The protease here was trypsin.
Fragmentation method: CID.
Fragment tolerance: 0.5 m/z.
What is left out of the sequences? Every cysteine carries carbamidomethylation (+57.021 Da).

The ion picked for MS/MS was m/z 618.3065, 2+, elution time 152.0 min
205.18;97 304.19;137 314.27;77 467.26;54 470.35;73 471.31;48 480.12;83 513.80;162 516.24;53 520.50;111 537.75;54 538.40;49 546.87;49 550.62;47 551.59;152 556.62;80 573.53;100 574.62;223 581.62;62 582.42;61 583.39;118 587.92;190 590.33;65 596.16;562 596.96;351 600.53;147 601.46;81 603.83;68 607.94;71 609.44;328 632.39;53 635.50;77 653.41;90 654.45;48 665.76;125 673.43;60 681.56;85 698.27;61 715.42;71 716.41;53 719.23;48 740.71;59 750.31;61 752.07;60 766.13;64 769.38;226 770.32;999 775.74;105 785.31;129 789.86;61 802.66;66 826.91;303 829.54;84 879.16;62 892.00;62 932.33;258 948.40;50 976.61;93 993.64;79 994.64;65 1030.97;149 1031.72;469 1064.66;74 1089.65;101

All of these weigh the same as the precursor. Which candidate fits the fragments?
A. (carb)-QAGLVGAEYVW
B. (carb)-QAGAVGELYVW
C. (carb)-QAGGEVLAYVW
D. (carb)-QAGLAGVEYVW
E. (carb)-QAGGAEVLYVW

Candidate C.

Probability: 90%
Assigned peaks: 1031.72 b10 | 609.44 parent-H2O^2 | 932.33 b9 | 769.38 b8 | 304.19 y2 | 205.18 y1 | 993.64 y9 | 1064.66 y10 | 750.31 y6 | 698.27 b7 | 467.26 y3 | 538.40 y4